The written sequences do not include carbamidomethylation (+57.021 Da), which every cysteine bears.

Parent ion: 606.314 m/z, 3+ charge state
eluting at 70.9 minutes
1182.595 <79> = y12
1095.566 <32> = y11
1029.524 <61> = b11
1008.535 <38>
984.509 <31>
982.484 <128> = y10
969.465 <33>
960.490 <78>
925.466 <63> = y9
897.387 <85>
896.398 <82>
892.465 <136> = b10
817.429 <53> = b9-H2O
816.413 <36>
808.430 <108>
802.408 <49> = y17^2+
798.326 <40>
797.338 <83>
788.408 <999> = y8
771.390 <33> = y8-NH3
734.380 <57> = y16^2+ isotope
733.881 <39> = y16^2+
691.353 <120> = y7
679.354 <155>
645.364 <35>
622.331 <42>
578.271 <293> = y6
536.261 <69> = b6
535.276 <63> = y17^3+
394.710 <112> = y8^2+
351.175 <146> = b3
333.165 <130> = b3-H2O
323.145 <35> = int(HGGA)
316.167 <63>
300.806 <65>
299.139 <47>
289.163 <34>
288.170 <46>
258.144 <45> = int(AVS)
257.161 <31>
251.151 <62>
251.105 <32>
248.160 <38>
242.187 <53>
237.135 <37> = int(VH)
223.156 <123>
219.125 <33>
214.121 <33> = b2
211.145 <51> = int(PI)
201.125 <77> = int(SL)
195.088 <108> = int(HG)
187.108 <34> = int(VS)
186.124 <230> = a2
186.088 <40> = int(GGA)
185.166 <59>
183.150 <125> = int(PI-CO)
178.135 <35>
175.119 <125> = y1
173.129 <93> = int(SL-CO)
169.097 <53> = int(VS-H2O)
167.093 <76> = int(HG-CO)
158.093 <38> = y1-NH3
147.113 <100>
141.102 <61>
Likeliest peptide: NVHGGAVSLGHPIGMSGAR
Reliability: 99%
PTMs: none | Chemical formula: C76H125N27O23S | Share of listed intensity explained: 69% | Bonds covered: 11 of 18 | Peptide ends: one end was not made by the enzyme

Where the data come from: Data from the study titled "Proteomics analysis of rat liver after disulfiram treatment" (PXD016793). Sampled organism(s): Rattus norvegicus. For digestion, trypsin was used. Data were collected with HCD fragmentation on Q Exactive.